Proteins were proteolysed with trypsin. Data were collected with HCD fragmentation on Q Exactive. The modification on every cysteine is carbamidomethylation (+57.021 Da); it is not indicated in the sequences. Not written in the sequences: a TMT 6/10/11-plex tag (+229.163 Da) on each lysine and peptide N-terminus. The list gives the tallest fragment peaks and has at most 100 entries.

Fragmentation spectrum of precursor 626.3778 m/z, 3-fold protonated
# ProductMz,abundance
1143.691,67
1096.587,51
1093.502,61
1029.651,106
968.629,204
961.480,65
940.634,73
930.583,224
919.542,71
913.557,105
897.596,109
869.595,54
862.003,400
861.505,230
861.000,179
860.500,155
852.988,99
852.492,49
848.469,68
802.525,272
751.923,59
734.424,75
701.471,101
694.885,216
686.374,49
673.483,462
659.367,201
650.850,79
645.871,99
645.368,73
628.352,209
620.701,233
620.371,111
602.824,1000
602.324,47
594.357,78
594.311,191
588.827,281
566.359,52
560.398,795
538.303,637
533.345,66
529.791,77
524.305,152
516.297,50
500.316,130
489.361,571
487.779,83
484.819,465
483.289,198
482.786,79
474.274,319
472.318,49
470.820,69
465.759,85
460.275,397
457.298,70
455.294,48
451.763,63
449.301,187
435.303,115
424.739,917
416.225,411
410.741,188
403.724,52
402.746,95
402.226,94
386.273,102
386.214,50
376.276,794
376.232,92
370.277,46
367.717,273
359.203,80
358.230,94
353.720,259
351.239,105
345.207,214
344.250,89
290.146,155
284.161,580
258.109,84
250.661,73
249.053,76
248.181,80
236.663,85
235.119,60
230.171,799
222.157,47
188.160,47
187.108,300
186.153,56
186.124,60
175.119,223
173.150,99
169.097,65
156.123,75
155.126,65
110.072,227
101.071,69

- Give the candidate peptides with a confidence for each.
  RNPHNVQEIALK (firm, 99%)

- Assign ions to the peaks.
  101.071 → imm Q
110.072 → imm H
230.171 → tag ion
235.119 → PH internal
250.661 → b2^2
258.109 → QE internal
359.203 → b4-17^2
367.717 → b4^2
376.276 → y1
386.273 → b1
416.225 → b5-17^2
424.739 → b5^2
465.759 → b6-17^2
472.318 → a2
474.274 → b6^2
483.289 → b2-17
489.361 → y2
500.316 → b2
529.791 → b7-17^2
538.303 → b7^2
560.398 → y3
594.311 → b8-17^2
602.824 → b8^2
620.371 → precursor-18^3
620.701 → precursor-17^3
650.850 → b9-17^2
659.367 → b9^2
673.483 → y4
686.374 → b10-17^2
694.885 → b10^2
734.424 → b4
802.525 → y5
848.469 → b5
913.557 → y6-17
930.583 → y6
1029.651 → y7
1143.691 → y8

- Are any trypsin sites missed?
  Missed cleavage count: 1; located after R1.

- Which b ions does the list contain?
  b1, b2, b4, b5, b6, b7, b8, b9 and b10.

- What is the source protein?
  Vitellogenin 3, phosvitinless (vtg3, A0A669BEG9), residues 550 to 561.